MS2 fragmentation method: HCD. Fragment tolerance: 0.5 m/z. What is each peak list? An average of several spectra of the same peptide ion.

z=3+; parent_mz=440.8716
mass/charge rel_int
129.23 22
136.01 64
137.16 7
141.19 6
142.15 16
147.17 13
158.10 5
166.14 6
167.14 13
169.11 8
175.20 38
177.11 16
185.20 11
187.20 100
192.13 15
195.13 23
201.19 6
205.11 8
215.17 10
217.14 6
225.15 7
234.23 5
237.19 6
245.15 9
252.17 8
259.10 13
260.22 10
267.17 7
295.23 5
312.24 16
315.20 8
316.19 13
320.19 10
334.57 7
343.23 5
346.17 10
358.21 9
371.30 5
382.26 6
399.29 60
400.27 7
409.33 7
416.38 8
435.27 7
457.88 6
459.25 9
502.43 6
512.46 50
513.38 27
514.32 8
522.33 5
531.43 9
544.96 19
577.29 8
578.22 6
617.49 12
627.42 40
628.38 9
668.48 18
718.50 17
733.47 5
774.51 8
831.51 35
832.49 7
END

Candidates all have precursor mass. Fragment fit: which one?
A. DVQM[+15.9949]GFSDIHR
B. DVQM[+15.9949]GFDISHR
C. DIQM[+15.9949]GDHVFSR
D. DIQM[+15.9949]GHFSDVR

DVQM[+15.9949]GFDISHR (B). Matched ions (b and y): 8 for A, 10 for B, 3 for C and 5 for D.

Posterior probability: 0.99
Assignments: y1+ = 175.20, a2+ = 187.20, b2+ = 215.17, y6+++ = 259.10, y2-NH3+ = 295.23, y2+ = 312.24, a3+ = 315.20, b3+ = 343.23, y3-NH3+ = 382.26, y3+ = 399.29, y3+ isotope = 400.27, y7++ = 416.38, y4+ = 512.46, y9-H2O++ = 544.96, y5+ = 627.42, y5+ isotope = 628.38, y6+ = 774.51, y7+ = 831.51, y7+ isotope = 832.49